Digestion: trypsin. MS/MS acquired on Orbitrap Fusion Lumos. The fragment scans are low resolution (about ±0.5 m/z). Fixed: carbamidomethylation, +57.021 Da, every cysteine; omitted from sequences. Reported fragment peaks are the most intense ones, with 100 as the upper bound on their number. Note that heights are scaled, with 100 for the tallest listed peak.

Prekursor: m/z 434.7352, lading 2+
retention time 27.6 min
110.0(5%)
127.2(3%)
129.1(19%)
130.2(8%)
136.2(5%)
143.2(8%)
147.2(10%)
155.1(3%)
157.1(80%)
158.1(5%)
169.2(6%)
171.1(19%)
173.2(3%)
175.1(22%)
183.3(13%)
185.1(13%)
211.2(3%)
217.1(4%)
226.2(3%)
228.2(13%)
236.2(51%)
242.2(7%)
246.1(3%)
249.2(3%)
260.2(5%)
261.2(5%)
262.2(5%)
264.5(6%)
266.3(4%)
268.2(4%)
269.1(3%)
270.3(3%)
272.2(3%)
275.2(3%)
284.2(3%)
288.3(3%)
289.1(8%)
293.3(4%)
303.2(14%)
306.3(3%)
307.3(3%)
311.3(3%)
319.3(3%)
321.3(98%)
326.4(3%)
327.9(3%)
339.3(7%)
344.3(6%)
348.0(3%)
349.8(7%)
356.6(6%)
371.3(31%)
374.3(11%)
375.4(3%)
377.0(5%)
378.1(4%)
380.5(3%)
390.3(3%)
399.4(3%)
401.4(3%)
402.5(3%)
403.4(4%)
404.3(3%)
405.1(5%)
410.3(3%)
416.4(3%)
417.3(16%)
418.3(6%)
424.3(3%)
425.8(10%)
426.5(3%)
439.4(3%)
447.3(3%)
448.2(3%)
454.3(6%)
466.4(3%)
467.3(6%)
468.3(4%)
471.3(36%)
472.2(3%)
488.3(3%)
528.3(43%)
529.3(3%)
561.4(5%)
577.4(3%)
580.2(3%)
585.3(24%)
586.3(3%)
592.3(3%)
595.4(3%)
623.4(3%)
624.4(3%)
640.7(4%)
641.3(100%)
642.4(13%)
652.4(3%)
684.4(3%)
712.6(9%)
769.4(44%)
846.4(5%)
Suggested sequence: RAIHEDK, 0.85
Modified residues: none | Theoretical neutral mass: 867.4563 Da | Precursor error: -0.5 ppm | Bonds covered: 5 of 6 | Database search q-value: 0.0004 | Residues the ladder does not order: H4-E5
Fragment ions: 110.0 is immonium H | 129.1 is a(1) or y(1)-H2O | 147.2 is y(1) | 211.2 is b(2)-NH3 | 228.2 is b(2) | 262.2 is y(2) | 321.3 is y(5)++ | 425.8 is p-H2O++ | 528.3 is y(4) | 529.3 is y(4) iso1 | 623.4 is y(5)-H2O | 641.3 is y(5) | 642.4 is y(5) iso1 | 712.6 is y(6)